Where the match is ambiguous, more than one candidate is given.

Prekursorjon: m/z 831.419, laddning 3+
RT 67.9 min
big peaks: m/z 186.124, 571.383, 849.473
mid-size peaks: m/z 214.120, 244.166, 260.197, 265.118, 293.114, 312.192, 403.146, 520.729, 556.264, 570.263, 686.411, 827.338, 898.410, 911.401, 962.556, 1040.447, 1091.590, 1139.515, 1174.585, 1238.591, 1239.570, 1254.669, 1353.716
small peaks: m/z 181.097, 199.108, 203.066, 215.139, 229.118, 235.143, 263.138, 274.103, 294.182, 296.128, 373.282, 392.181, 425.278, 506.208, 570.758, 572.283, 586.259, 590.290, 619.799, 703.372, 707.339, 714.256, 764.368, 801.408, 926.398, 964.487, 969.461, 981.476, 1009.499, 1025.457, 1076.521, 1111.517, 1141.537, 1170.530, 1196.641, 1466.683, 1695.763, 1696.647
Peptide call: NVIDHQGM(ox)EVVYELYDPTILK, 0.99
Modifications: oxidation on M8
Molecular formula: C112H174N26O36S
Backbone bonds with an ion: 14 of 20
Source protein: Large ribosomal subunit protein bL19m (mRpL19, Q9VHN6)
Species: Drosophila melanogaster
Annotation:
181.097,int. PT-H2O
186.124,a2
199.108,int. PT
214.120,b2
215.139,int. TI
229.118,int. ID
235.143,int. VY-CO
260.197,y2
263.138,int. VY
265.118,int. YE-CO
293.114,int. YE
294.182,int. PTI-H2O
312.192,int. PTI
373.282,y3
392.181,int. VYE
425.278,int. PTIL
520.729,b9^2
570.263,b10^2
571.383,y5
619.799,b11^2
686.411,y6
707.339,b6
764.368,b7
849.473,y7
911.401,b8
962.556,y8
1040.447,b9
1091.590,y9
1111.517,a10
1139.515,b10
1174.585,b11-CH4SO
1238.591,b11
1254.669,y10
1353.716,y11

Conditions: Origin (species): Drosophila melanogaster. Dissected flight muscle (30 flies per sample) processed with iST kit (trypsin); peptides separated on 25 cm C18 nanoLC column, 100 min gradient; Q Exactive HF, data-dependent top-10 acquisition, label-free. The sample: material: flight muscle. Digested with trypsin. Acquired on Q Exactive HF with HCD.